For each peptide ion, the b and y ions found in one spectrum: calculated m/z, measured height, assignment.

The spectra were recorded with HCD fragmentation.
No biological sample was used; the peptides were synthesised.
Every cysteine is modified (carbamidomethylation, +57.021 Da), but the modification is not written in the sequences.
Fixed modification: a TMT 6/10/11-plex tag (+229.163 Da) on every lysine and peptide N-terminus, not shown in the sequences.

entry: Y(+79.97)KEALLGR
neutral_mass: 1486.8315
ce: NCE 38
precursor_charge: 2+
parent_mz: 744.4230
ions:
  175.119: 999  # y1
  232.140: 709  # y2
  345.224: 539  # y3
  458.309: 330  # y4
  473.200: 170  # b1
  508.327: 50  # y7++
  515.772: 250  # b4++
  529.346: 819  # y5
  572.314: 480  # b5++
  628.856: 310  # b6++
  657.367: 290  # b7++
  658.388: 180  # y6
  830.458: 120  # b2
  959.500: 300  # b3
  1015.646: 80  # y7
  1030.537: 190  # b4
  1143.622: 200  # b5
  1256.706: 120  # b6
  1313.727: 400  # b7

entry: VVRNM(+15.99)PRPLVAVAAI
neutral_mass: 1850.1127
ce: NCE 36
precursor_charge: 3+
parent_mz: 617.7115
ions:
  132.102: 999  # y1
  203.139: 962  # y2
  274.176: 74  # y3
  292.708: 74  # b3++
  329.239: 37  # b1
  349.729: 55  # b4++
  423.247: 19  # b5++
  428.307: 19  # b2
  543.350: 92  # y6
  549.824: 55  # b7++
  654.892: 19  # b9++
  704.426: 74  # b10++
  739.945: 481  # b11++
  789.479: 481  # b12++
  824.998: 592  # b13++
  860.516: 259  # b14++

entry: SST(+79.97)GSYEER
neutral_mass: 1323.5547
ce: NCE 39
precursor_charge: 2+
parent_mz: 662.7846
ions:
  175.119: 999  # y1
  304.162: 669  # y2
  317.202: 250  # b1
  404.234: 130  # b2
  596.267: 50  # y4
  740.321: 330  # y6
  892.365: 70  # b6

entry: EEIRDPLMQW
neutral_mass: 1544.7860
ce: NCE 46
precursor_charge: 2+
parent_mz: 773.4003
ions:
  205.097: 124  # y1
  359.213: 381  # b1
  436.737: 268  # b5++
  485.264: 51  # b6++
  488.255: 999  # b2
  541.806: 41  # b7++
  601.339: 443  # b3
  674.333: 31  # y5
  757.441: 72  # b4
  872.468: 165  # b5
  1058.545: 51  # y8
  1082.604: 21  # b7
  1187.588: 41  # y9

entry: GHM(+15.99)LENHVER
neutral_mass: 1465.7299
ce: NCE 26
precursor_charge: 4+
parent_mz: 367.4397
ions:
  175.119: 440  # y1
  212.629: 739  # b2++
  270.648: 270  # y4++
  286.147: 350  # b3++
  287.192: 160  # b1
  304.162: 759  # y2
  327.670: 260  # y5++
  342.689: 170  # b4++
  392.191: 250  # y6++
  403.230: 999  # y3
  407.210: 130  # b5++
  424.251: 819  # b2
  448.733: 350  # y7++
  464.231: 290  # b6++
  522.251: 90  # y8++
  540.289: 140  # y4
  571.286: 70  # b3
  654.332: 200  # y5
  783.374: 160  # y6